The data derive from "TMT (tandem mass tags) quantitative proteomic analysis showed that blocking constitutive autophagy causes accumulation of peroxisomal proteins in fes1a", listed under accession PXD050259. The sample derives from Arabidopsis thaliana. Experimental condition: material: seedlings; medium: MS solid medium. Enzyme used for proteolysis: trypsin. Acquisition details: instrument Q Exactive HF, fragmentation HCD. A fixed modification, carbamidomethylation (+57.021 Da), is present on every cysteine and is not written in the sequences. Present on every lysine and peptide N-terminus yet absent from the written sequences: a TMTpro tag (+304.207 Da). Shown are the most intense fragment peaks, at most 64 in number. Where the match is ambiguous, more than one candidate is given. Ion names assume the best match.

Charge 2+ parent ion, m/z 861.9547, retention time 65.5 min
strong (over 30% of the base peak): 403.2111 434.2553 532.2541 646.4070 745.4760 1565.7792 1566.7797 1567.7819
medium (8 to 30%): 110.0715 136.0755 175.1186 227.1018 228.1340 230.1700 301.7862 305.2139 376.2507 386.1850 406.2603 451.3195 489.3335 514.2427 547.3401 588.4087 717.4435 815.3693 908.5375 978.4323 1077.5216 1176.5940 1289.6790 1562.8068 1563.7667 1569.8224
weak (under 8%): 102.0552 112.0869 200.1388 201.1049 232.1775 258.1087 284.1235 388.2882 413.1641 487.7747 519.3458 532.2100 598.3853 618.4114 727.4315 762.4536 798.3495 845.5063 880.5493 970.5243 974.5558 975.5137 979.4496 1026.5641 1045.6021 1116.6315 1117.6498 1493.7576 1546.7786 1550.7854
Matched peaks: y1 at 175.1186 | y3 at 403.2111 | y4 at 532.2541 | y7 at 815.3693 | y8 at 978.4323 | b1 at 434.2553 | b2 at 547.3401 | b3 at 646.4070 | b4 at 745.4760 | b5 at 908.5375 | y3-NH3 at 386.1850 | y4-H2O at 514.2427 | y7-NH3 at 798.3495 | a1 at 406.2603 | a2 at 519.3458 | a3 at 618.4114 | a5 at 880.5493 | internal-EP at 227.1018 | internal-PAD at 284.1235 | internal-PADE at 413.1641 | Imm-E at 102.0552 | Imm-R-NH3 at 112.0869 | Imm-Y at 136.0755 | whole tag at 305.2139
Suggested sequence: ELVVYPADEPMR (high, 99%)
Modifications: only the fixed ones
Calculated monoisotopic mass: 1721.8983 Da
Precursor error: -2.0 ppm
Explained intensity: 53%
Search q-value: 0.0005
Stretches of unproven order: P6-D8, P10-M11